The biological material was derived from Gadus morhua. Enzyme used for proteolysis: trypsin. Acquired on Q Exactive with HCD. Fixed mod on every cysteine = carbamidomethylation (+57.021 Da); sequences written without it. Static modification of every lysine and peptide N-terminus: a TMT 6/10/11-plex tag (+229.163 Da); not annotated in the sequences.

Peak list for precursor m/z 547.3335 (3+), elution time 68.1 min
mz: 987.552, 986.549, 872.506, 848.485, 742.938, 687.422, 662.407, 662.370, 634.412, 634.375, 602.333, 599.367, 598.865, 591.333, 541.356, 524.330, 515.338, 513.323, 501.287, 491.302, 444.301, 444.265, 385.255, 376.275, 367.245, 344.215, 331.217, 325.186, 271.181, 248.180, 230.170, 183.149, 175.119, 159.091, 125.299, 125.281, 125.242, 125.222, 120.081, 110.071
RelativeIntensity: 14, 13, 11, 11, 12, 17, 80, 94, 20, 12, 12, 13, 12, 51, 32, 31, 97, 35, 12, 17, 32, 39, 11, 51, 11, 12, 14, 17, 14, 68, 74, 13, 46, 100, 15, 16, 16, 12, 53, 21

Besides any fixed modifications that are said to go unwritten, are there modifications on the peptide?
Nope.

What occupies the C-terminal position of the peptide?
R (arginine).

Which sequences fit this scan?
{"VDFAPLNIPLRR": "99%"}

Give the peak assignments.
{"175.119": "y1", "331.217": "y2", "444.301": "y3", "541.356": "y4", "271.181": "y4(2+)", "598.865": "y10(2+)", "444.265": "b2", "591.333": "b3", "662.370": "b4", "872.506": "b6", "986.549": "b7", "524.330": "y4-17", "634.375": "a4", "325.186": "internal-PLN", "367.245": "internal-PLR", "120.081": "imm F", "230.170": "cleaved tag", "599.367": "y10(2+) M+1", "987.552": "b7 M+1"}